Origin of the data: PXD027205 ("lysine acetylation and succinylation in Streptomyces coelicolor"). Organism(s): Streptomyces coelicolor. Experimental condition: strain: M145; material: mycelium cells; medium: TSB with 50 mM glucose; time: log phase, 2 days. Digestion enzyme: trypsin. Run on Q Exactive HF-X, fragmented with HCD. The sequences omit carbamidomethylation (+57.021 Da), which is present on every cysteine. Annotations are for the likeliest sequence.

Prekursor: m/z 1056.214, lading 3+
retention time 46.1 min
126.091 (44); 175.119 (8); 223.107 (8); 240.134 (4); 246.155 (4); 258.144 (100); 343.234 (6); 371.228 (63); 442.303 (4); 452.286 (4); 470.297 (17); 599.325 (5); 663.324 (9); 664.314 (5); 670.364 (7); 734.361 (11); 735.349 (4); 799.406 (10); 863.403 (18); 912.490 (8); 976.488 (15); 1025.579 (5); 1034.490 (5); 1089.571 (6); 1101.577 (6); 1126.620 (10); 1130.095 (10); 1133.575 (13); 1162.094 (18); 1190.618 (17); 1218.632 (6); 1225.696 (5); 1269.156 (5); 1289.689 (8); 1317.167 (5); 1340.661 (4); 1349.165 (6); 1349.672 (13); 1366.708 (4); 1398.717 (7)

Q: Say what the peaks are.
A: 126.09 -> imm K(ac)-NH3; 175.12 -> y1; 240.13 -> b2-H2O; 246.16 -> y2; 258.14 -> b2; 343.23 -> a3; 371.23 -> b3; 442.30 -> a4; 452.29 -> b4-H2O; 470.30 -> b4; 599.33 -> y6-CH4SO; 663.32 -> y6; 670.36 -> y7-CH4SO; 734.36 -> y7; 799.41 -> y8-CH4SO; 863.40 -> y8; 912.49 -> y9-CH4SO; 976.49 -> y9; 1025.58 -> y10-CH4SO; 1089.57 -> y10; 1101.58 -> y21-CH4SO^2; 1126.62 -> y11-CH4SO; 1130.10 -> y22-CH4SO^2; 1133.58 -> y21^2; 1162.09 -> y22^2; 1190.62 -> y11; 1218.63 -> y23^2; 1225.70 -> y12-CH4SO; 1269.16 -> y24^2; 1289.69 -> y12; 1317.17 -> y25-CH4SO^2; 1340.66 -> y25-NH3^2; 1349.17 -> y25^2; 1349.67 -> y25^2 13C

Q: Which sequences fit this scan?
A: SK[+42.0106]IVCTLGPAVDSHEQLVTLIEAGM[+15.9949]NVAR
P(correct): 99%
Lower-ranked matches: none

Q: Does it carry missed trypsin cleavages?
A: The peptide contains none.

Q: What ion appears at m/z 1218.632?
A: At m/z 1218.632: y23^2, corresponding to the last 23 residues (LGPAVDSHEQLVTLIEAGMNVAR), charge 2+.

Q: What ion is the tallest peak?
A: That's b2 at m/z 258.144, in other words the first 2 residues (SK), charge 1+.